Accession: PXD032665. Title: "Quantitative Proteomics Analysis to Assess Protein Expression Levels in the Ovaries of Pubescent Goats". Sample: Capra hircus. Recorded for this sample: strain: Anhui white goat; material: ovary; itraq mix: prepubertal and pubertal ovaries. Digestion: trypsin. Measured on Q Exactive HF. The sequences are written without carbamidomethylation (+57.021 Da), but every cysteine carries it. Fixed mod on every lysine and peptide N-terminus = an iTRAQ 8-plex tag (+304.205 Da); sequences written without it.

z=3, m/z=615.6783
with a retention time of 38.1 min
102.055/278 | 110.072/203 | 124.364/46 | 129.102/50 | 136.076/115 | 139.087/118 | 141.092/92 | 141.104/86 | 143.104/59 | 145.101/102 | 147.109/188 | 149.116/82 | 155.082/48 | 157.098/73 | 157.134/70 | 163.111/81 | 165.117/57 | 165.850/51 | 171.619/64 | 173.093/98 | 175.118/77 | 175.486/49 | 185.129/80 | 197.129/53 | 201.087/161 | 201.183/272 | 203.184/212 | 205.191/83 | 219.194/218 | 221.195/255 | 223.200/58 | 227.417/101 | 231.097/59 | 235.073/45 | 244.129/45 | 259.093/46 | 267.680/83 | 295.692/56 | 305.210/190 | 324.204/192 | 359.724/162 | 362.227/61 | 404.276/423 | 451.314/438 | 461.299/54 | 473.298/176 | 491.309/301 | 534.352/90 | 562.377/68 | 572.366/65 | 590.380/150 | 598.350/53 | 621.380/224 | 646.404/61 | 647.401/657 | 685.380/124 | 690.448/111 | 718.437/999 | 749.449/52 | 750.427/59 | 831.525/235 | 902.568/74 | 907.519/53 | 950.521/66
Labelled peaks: {"451.314": "y1 +K", "598.350": "y2 +M[Oxidation]", "685.380": "y3 +S", "404.276": "b1 +V", "491.309": "b2 +S", "590.380": "b3 +V", "647.401": "b4 +G", "718.437": "b5 +A", "831.525": "b6 +L", "902.568": "b7 +A", "534.352": "y2-CH4SO", "621.380": "y3-CH4SO", "750.427": "y4-CH4SO", "473.298": "b2-H2O", "572.366": "b3-H2O", "562.377": "a3", "129.102": "VG-CO internal", "157.098": "VG internal", "157.134": "AL-CO internal", "173.093": "AE-CO internal", "185.129": "AL internal", "201.087": "AE internal", "231.097": "EE-CO internal", "235.073": "SM[Oxidation] internal", "244.129": "SVG internal", "259.093": "EE internal", "102.055": "E immonium", "305.210": "tag ion"}
Match: VSVGALAEESM[Oxidation]K (confidence 0.99)
Elemental formula: C65[13C]14H137N19[15N]2O26S | Precursor error: -2.4 ppm | Explained intensity: 59% | Bond coverage: 10 of 11 | Species: Capra hircus | Neutral mass: 1844.013 Da